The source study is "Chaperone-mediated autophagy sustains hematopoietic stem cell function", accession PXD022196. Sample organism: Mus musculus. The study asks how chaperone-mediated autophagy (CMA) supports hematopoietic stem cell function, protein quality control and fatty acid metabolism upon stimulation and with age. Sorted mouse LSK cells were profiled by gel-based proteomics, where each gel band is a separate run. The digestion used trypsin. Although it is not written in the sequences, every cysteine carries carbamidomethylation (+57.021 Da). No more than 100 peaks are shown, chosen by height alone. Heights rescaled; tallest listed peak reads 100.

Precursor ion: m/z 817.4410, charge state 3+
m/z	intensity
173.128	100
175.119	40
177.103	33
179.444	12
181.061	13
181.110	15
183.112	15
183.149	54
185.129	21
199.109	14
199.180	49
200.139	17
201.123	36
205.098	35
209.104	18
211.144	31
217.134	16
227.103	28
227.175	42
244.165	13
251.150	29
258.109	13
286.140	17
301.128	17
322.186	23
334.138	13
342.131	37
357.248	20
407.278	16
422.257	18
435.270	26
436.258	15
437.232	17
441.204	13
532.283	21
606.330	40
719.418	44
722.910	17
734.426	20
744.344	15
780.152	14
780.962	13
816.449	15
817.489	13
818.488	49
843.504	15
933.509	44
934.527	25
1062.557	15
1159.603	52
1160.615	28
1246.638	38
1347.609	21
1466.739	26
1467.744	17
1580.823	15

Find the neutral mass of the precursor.
The expression (m/z − 1.00728) × 3 evaluates to 2449.301 Da.

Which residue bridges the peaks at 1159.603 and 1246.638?
The match is serine (S): gap 87.035, residue mass 87.032.

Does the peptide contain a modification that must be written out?
None.

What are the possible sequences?
  ILAHLWHLGYSPEDVIGNIFR (0.99)

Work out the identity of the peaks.
y10 at 1159.603 | a2 at 199.180 | y6 at 719.418 | y8 at 933.509 | b2 at 227.175 | y5 at 606.330 | y1 at 175.119 | y11 at 1246.638 | int(PED) at 342.131 | y10 iso1 at 1160.615 | b4 at 435.270 | y13 at 1466.739 | y2 at 322.186 | y4-NH3 at 532.283 | b6 at 734.426 | y13 iso1 at 1467.744 | a4 at 407.278 | y9 at 1062.557 | b7++ at 436.258

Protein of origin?
Replication factor C subunit 2 (Rfc2, Q9WUK4), residues 276 to 296.